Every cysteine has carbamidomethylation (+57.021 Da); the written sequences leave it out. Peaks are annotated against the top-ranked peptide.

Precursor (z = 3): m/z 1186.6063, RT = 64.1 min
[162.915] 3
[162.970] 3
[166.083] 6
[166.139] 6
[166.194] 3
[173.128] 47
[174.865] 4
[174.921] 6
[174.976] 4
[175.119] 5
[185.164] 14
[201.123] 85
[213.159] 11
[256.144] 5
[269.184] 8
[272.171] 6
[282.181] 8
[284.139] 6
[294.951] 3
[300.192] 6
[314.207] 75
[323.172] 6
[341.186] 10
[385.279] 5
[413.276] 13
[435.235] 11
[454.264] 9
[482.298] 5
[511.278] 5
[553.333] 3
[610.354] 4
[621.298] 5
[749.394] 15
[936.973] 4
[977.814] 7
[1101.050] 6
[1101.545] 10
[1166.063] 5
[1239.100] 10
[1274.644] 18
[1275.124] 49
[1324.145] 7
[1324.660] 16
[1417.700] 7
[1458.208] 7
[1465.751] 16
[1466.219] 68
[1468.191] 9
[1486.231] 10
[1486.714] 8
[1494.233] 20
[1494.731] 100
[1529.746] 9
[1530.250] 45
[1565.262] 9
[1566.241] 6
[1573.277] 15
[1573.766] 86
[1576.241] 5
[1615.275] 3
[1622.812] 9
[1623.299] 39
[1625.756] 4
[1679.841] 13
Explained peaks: y1 at 175.119, y2 at 272.171, y3 at 435.235, y5 at 621.298, y6 at 749.394, y18^2 at 1101.050, y20^2 at 1239.100, y22^2 at 1324.145, y25^2 at 1494.233, y26^2 at 1529.746, y27^2 at 1573.277, b2 at 201.123, b3 at 314.207, b4 at 413.276, y12-NH3 at 1494.731, b5-H2O at 482.298, b6-H2O at 553.333, b7-H2O at 610.354, b23-H2O^2 at 1275.124, a2 at 173.128, a4 at 385.279, int(IV-CO) at 185.164, int(IV) at 213.159, int(PW-CO) at 256.144, int(IVS-H2O) at 282.181, int(PW) at 284.139, int(IVS) at 300.192, y18^2 13C at 1101.545
Hits:
#1 SIIVSAGPWVAFEQSNFRGEMFILEKGEYPR	0.90
Formula: C164H245N41O46S | Calculated monoisotopic mass: 3556.7813 Da | Precursor error: +4.4 ppm | Matched intensity: 54% | Bond coverage: 13 of 30 | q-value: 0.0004 | Protein's organism: Homo sapiens

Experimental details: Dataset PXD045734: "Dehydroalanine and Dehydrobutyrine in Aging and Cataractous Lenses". The sample was taken from Homo sapiens. Proteins were subjected to digestion with trypsin. Instrument: Q Exactive (fragmentation by HCD).